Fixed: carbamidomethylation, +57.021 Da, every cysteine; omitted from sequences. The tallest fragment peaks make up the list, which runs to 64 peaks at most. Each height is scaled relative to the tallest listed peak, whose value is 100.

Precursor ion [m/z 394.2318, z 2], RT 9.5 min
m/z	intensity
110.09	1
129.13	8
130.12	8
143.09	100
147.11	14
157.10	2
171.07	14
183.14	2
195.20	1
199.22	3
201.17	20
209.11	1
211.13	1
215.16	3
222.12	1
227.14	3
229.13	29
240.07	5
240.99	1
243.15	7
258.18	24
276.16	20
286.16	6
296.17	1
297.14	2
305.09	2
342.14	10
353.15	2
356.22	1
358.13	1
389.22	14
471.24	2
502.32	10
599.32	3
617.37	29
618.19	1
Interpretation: GIDILEK
Confidence: tentative
Other possibilities: GLDLLEK (speculative); GIDLIEK (speculative)
I/L variants: identical fragment masses.
Peak annotations for the leading candidate: 143.09: a2; 617.37: y5; 258.18: a3 or y2-H2O; 276.16: y2; 147.11: y1; 389.22: y3; 171.07: b2; 502.32: y4; 129.13: y1-H2O; 286.16: b3; 599.32: y5-H2O; 618.19: y5+i

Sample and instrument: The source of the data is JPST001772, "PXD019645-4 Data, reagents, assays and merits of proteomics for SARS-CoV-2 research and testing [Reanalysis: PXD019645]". Cleaved with trypsin. MS/MS acquired on Orbitrap Fusion Lumos. The fragment scans are low resolution (about ±0.5 m/z).